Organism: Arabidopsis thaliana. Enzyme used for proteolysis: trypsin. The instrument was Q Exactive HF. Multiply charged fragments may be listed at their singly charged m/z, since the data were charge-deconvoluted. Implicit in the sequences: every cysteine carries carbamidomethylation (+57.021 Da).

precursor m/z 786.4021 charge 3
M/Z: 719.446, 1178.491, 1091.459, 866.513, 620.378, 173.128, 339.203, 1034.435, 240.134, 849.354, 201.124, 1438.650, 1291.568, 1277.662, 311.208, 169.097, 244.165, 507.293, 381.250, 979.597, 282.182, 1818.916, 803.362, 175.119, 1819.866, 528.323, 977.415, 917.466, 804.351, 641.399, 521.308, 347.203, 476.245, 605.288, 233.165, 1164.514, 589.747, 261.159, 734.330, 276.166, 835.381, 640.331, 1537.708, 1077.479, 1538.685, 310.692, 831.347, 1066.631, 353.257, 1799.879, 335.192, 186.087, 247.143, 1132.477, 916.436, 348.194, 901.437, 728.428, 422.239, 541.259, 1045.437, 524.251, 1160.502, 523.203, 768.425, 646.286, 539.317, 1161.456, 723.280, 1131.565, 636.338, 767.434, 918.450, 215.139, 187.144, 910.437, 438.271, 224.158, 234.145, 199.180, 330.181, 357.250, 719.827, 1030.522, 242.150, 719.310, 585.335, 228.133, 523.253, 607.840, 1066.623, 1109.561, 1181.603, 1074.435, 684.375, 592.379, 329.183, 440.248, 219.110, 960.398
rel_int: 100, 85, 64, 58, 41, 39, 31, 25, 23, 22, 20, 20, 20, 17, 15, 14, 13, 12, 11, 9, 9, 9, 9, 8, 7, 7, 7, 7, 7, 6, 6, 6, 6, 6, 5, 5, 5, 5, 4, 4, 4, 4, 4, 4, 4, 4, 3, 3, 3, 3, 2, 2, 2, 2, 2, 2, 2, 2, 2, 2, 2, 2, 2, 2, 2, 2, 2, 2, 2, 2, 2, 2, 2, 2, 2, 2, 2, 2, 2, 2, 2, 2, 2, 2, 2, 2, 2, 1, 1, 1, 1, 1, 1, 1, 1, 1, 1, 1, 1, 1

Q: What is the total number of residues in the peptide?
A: 23 residues.

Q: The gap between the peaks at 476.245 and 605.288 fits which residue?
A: The difference is 129.043, which corresponds to glutamate (E), residue mass 129.043.

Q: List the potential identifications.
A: TVPAAVPAIVFLSGGQS[+27.9949]EEEATR
Confidence: highly likely
Alternative assignments: none in contention

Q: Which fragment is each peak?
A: 169.097 internal-PA | 173.128 a2 | 175.119 y1 | 186.087 internal-GQ | 201.124 b2 | 233.165 internal-FL-CO | 240.134 internal-PAA | 242.150 internal-AAV | 247.143 internal-VF | 261.159 internal-FL | 276.166 y2 | 282.182 internal-PAI | 330.181 y3-NH3 | 339.203 internal-VPAA | 347.203 y3 | 348.194 internal-FLS | 381.250 internal-VPAI | 422.239 b5-H2O | 440.248 b5 | 476.245 y4 | 507.293 internal-PAAVPA | 521.308 b6-H2O | 539.317 b6 | 589.747 y11++ | 605.288 y5 | 641.399 internal-PAIVFL | 646.286 y12++ | 719.827 y13++ | 734.330 y6 | 831.347 y7-H2O | 849.354 y7 | 901.437 y17-NH3++ | 960.398 y8-NH3 | 977.415 y8 | 1030.522 y20++ | 1034.435 y9 | 1066.631 b11 | 1074.435 y10-NH3 | 1091.459 y10 | 1161.456 y11-NH3 | 1178.491 y11 | 1291.568 y12 | 1438.650 y13 | 1537.708 y14

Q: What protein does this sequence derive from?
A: Fructose-bisphosphate aldolase 6, cytosolic (FBA6, Q9SJQ9), residues 254 to 276 (not unique: other genes encoding it, 3).

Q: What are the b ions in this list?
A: b2, b5, b6 and b11.

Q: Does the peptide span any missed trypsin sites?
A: None were missed.

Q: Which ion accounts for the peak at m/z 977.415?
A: That peak, m/z 977.415, is y8: the last 8 residues (QSEEEATR), charge 1+.